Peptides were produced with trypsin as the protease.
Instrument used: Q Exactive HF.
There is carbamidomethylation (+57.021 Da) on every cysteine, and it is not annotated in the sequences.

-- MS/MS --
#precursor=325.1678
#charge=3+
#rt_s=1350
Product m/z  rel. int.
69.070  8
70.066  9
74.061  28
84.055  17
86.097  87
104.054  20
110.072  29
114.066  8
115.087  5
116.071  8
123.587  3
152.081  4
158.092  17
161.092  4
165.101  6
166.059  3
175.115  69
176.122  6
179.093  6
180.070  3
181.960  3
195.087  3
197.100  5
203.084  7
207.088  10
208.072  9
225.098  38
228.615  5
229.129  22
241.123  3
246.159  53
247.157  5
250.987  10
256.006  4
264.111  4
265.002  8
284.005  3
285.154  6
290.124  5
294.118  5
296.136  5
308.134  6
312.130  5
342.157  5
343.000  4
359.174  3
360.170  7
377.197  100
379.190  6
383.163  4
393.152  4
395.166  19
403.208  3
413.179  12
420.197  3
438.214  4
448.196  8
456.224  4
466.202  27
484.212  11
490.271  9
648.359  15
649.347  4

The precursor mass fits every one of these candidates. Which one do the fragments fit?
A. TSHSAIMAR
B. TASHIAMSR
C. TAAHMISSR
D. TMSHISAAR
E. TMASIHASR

Answer: A
Ion matches (b and y): 7 for A, 2 for B, 1 for C, 2 for D and 1 for E.

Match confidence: high
Assignments: 175.115 y1, 246.159 y2, 377.197 y3, 490.271 y4, 648.359 y6, 413.179 b4, 484.212 b5, 158.092 y1-NH3, 229.129 y2-NH3, 360.170 y3-NH3, 308.134 b3-H2O, 395.166 b4-H2O, 466.202 b5-H2O, 74.061 a1, 161.092 a2, 456.224 a5, 203.084 MA internal, 207.088 SH-H2O internal, 225.098 SH internal, 294.118 SHS-H2O internal, 296.136 HSA internal, 312.130 SHS internal, 86.097 imm. L/I, 104.054 imm. M, 110.072 imm. H